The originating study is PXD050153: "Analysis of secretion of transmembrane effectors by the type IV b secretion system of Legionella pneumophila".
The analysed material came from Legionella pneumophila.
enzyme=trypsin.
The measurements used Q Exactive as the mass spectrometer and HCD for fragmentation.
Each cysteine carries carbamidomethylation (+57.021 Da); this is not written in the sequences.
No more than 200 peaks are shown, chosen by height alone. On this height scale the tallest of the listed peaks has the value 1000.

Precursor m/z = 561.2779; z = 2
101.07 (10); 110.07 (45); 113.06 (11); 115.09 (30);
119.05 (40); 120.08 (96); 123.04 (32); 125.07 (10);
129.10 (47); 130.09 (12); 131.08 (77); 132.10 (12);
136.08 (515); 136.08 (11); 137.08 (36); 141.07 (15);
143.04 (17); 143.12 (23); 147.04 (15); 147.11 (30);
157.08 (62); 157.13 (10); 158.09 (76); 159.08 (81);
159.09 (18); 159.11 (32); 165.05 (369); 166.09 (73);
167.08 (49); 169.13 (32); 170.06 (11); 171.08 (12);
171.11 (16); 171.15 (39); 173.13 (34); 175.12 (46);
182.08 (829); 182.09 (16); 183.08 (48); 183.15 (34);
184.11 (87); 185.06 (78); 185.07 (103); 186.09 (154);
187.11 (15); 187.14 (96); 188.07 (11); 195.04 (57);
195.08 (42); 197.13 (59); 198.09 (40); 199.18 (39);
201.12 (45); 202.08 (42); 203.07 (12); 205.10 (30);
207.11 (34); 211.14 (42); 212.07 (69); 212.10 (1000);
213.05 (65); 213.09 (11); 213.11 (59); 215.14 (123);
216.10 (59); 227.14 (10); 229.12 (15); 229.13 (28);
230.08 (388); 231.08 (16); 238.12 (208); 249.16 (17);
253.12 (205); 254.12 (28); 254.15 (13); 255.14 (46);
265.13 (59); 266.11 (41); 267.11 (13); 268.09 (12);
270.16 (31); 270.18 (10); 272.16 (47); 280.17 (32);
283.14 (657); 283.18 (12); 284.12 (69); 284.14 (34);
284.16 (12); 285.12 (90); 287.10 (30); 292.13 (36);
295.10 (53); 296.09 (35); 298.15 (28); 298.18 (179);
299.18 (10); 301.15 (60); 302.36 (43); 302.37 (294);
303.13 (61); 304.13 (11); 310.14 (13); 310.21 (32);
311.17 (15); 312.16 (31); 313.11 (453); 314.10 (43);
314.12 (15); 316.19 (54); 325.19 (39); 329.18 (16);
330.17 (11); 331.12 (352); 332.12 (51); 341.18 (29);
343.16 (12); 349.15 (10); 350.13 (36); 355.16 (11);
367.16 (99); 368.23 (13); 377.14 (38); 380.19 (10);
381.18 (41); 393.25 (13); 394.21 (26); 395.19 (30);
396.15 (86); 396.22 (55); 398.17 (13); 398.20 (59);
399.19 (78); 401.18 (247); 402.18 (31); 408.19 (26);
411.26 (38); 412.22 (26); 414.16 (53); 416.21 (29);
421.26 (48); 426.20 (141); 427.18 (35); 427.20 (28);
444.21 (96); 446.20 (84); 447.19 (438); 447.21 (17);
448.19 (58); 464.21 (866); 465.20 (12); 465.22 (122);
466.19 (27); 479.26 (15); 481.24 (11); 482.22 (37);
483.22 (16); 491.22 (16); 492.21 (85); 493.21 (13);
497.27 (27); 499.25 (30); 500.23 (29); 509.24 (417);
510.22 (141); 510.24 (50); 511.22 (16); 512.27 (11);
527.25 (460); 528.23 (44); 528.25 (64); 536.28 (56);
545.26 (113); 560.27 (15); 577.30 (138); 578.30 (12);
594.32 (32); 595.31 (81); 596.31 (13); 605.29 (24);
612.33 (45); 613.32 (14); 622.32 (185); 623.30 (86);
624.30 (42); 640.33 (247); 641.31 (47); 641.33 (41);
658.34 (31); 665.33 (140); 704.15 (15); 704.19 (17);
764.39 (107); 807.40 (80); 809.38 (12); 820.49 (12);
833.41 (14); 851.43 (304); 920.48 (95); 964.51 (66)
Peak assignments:
212.10,int(PN)
464.21,y4
182.08,y1
283.14,int(PNA)
136.08,imm. Y
527.25,b5-H2O
313.11,b3-H2O
447.19,y4-NH3
230.08,b2
331.12,b3
851.43,b8-H2O
640.33,b6-H2O
253.12,y2
298.18,int(TLT-H2O)
186.09,int(NA)
426.20,b4-H2O
577.30,y5
215.14,int(TL)
465.22,y4 isotope
545.26,b5
367.16,y3
187.14,int(TL-CO)
444.21,b4
184.11,int(PN-CO)
446.20,y4-H2O
158.09,int(NA-CO)
212.07,b2-H2O
213.05,b2-NH3
528.25,b5-H2O isotope
303.13,a3
216.10,int(NT)
197.13,int(TL-H2O)
213.11,int(PN) isotope
448.19,y4-NH3 isotope
396.22,int(IPNA)
316.19,int(TLT)
183.08,y1 isotope
641.31,b6-NH3
528.23,b5-NH3
314.10,b3-NH3
202.08,a2
211.14,int(IP)
641.33,b6-H2O isotope
198.09,int(NT-H2O)
325.19,int(IPN)
350.13,y3-NH3
137.08,imm. Y isotope
427.18,b4-NH3
284.14,int(PNA) isotope
183.15,int(IP-CO)
658.34,b6
416.21,a4
254.12,y2 isotope
427.20,b4-H2O isotope
447.21,y4-H2O isotope
231.08,b2 isotope
329.18,int(NTL)
311.17,int(NTL-H2O)
314.12,b3-H2O isotope
578.30,y5 isotope
349.15,y3-H2O
299.18,int(TLT-H2O) isotope
Leading candidate: DNTLTIPNAY
Assignment confidence: very strong
Molecular formula: C49H76N12O18
Calculated monoisotopic mass: 1120.5401 Da
Mass error: +1.1 ppm
Share of listed intensity explained: 60%
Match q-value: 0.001
Specificity: one end was not made by the enzyme
Residues the ladder does not order: D1-N2